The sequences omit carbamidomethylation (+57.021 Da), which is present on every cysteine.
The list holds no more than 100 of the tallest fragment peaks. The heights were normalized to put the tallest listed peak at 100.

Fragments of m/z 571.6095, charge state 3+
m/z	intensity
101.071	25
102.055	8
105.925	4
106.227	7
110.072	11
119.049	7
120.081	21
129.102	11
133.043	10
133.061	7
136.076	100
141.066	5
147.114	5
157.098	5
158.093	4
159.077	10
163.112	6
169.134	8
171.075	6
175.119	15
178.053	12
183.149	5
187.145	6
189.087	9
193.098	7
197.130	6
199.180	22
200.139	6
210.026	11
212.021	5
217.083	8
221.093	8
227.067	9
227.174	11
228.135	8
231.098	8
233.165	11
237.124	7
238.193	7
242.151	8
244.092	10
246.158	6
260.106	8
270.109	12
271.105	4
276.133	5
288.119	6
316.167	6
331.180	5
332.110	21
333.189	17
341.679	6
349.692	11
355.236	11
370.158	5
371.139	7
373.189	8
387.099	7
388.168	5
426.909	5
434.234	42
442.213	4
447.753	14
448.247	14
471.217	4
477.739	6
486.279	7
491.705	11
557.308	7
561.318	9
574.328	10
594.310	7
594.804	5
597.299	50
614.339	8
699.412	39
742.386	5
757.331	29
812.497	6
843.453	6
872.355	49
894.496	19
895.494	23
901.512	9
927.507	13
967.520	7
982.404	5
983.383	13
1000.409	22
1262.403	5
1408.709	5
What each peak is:
- 175.119: y1 +R
- 246.158: y2 +A
- 333.189: y3 +S
- 434.234: y4 +T
- 597.299: y5 +Y
- 757.331: y6 +C
- 872.355: y7 +D
- 1000.409: y8 +Q
- 227.174: b2 +LL
- 355.236: b3 +Q
- 486.279: b4 +M
- 557.308: b5 +A
- 614.339: b6 +G
- 158.093: y1-NH3
- 316.167: y3-NH3
- 370.158: y6-H2O++
- 982.404: y8-H2O
- 983.383: y8-NH3
- 491.705: y8-H2O++
- 199.180: a2
- 129.102: int. GV-CO
- 141.066: int. SA-H2O
- 157.098: int. GV
- 159.077: int. SA
- 171.075: int. TS-H2O
- 189.087: int. TS
- 200.139: int. VQ-CO
- 228.135: int. VQ
- 242.151: int. LQ
- 244.092: int. QD
- 260.106: int. QM
- 373.189: int. LQM
- 388.168: int. QMAG
- 101.071: imm(Q)
- 133.043: imm(C(cam))
- 136.076: imm(Y)
Top hit: LLQMAGVQDCYTSAR - 99%
Molecular formula: C71H117N21O24S2
Matched intensity: 54%
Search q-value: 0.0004

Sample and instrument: Digestion of the proteins employed trypsin. These are HCD spectra acquired on Q Exactive.